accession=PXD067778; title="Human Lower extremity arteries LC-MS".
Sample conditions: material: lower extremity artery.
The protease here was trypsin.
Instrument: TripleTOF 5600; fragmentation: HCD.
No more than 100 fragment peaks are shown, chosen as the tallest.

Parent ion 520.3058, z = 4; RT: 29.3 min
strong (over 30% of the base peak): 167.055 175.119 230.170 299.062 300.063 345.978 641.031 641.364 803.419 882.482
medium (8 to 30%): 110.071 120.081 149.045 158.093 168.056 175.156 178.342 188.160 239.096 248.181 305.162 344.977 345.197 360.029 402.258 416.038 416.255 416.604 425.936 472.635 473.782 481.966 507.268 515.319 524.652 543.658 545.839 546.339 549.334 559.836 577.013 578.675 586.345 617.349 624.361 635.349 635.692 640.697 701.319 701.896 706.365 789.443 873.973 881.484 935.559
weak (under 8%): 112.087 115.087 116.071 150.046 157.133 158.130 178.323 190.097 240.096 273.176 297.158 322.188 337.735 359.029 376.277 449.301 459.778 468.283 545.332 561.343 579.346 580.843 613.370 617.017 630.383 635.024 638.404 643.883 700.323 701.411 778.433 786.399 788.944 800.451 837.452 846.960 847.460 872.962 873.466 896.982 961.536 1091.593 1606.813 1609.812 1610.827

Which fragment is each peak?
y1+ +R = 175.119; y2+ +F = 322.188; y4+ +GQ = 507.268; y6+ +AQ = 706.365; y7+ +P = 803.419; y8++ +K[TMT6plex] = 580.843; y9++ +S = 624.361; y11+++ +K[TMT6plex]E = 578.675; b1+ +[TMT6plex]-D = 345.197; b3++ +K[TMT6plex]E = 416.255; b5++ +SK[TMT6plex] = 638.404; b5+++ = 425.936; b7+++ +PA = 481.966; b8+++ +Q = 524.652; b9+++ +G = 543.658; b10+++ +Q = 586.345; y1-NH3+ = 158.093; y2-NH3+ = 305.162; y7-NH3+ = 786.399; internal PAQ = 297.158; imm. R-NH3 = 112.087; imm. F = 120.081; intact tag = 230.170

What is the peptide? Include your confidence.
[TMT6plex]-DK[TMT6plex]ESK[TMT6plex]PAQGQFR
Estimated confidence: very high, 99%
Other contenders: none in contention

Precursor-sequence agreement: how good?
The theoretical m/z is 520.3045, which gives an error of +2.5 ppm.